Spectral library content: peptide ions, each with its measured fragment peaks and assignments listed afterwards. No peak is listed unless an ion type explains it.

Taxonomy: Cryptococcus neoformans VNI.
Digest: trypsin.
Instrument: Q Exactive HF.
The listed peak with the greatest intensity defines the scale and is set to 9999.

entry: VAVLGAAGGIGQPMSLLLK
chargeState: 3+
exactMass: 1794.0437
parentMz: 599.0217
Mz: [60.045, 70.066, 72.081, 84.045, 86.097, 101.071, 104.053, 129.066, 129.102, 130.086, 143.118, 147.113, 158.092, 171.113, 185.165, 186.087, 201.123, 213.159, 227.175, 228.135, 242.150, 260.196, 270.181, 284.196, 285.156, 299.172, 313.186, 341.218, 355.270, 356.193, 373.280, 383.264, 401.248, 429.217, 440.286, 483.328, 486.363, 511.322, 542.301, 573.396, 582.360, 639.381, 655.384, 678.392, 696.404, 704.436, 801.488, 809.486, 986.567]
abundance: [176, 1018, 3361, 759, 9999, 1088, 218, 421, 299, 206, 1230, 651, 145, 2478, 311, 2049, 388, 196, 187, 210, 341, 476, 1913, 201, 133, 514, 187, 262, 373, 255, 235, 416, 1546, 174, 202, 140, 190, 465, 284, 482, 333, 276, 236, 238, 1236, 233, 2091, 200, 186]
annotation: ["immonium S", "immonium P", "immonium V", "immonium Q-NH3", "immonium L/I", "immonium Q", "immonium M", "int GA", "y_1-H2O", "y_1-NH3", "a_2", "y_1", "int GQ-CO", "b_2", "int VL-CO", "int GQ", "int SL", "int VL", "int LL", "int GGI", "int LGA", "y_2", "b_3", "int AVL", "int GGIG", "int IGQ", "int LGAA", "int AVLG", "y_3-H2O", "int GIGQ", "y_3", "b_4", "y_7++", "int PMSL", "b_5", "a_6", "y_4", "b_6", "int PMSLL", "y_5", "b_7", "b_8", "int PMSLLL", "y_14++", "b_9", "y_6", "y_7", "b_10", "y_9"]
Estimated confidence: almost certain, 99%

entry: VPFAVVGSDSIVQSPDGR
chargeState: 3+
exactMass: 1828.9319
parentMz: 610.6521
Mz: [60.045, 70.066, 72.081, 84.045, 86.097, 88.040, 101.071, 120.081, 143.118, 171.113, 171.149, 173.128, 175.119, 185.165, 188.103, 197.128, 199.144, 201.123, 213.160, 216.097, 222.613, 228.134, 232.141, 321.153, 359.156, 415.233, 428.176, 444.220, 513.241, 514.303, 531.252, 613.368, 641.299, 642.284, 659.309, 758.379]
abundance: [504, 1409, 6347, 489, 9999, 245, 846, 712, 641, 615, 339, 188, 160, 774, 144, 165, 118, 376, 325, 170, 202, 832, 1194, 241, 239, 270, 148, 1100, 146, 835, 2207, 338, 448, 409, 1471, 626]
annotation: ["immonium S", "immonium P", "immonium V", "immonium Q-NH3", "immonium L/I", "immonium D", "immonium Q", "immonium F", "int AV-CO", "int AV", "int VV-CO", "int SI-CO", "y_1", "int IV-CO", "int QS-CO", "b_2", "int VV", "int SI", "int IV", "int QS", "y_4++", "int VQ", "y_2", "y_6-H2O++", "int VGSD", "b_4", "int QSPD", "y_4", "y_5-H2O", "b_5", "y_5", "b_6", "y_6-H2O", "y_6-NH3", "y_6", "y_7"]
Estimated confidence: almost certain, 99%

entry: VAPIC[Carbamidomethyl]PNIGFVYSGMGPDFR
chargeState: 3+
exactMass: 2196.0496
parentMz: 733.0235
Mz: [70.066, 72.081, 86.097, 87.056, 104.053, 120.081, 136.076, 143.118, 171.113, 175.119, 177.102, 183.149, 205.097, 211.144, 212.103, 219.148, 223.108, 228.134, 235.144, 247.143, 251.103, 263.138, 268.165, 282.180, 318.182, 322.187, 325.187, 350.171, 371.174, 381.249, 390.180, 534.267, 541.279, 591.287, 628.342, 695.357, 722.330, 752.373, 779.347, 866.379, 922.476]
abundance: [1949, 9999, 4514, 284, 2060, 6000, 9218, 1002, 1344, 753, 240, 443, 408, 441, 526, 250, 777, 268, 532, 294, 542, 421, 500, 180, 202, 2839, 379, 292, 1143, 397, 237, 1579, 1171, 4194, 307, 236, 741, 544, 1725, 475, 205]
annotation: ["immonium P", "immonium V", "immonium L/I", "immonium N", "immonium M", "immonium F", "immonium Y", "a_2", "b_2", "y_1", "int GF-CO", "int PI-CO", "int GF", "int PI", "int PN", "int FV-CO", "int YS-CO", "int NI", "int VY-CO", "int FV", "int YS", "int VY", "b_3", "int API", "int IGF", "y_2", "int PNI", "int VYS", "int PIC[Carbamidomethyl]", "b_4", "y_7++", "y_4", "b_5", "y_5", "int PNIGFV", "int PIC[Carbamidomethyl]PNI", "y_6", "b_7", "y_7", "y_8", "b_9"]
Estimated confidence: almost certain, 99%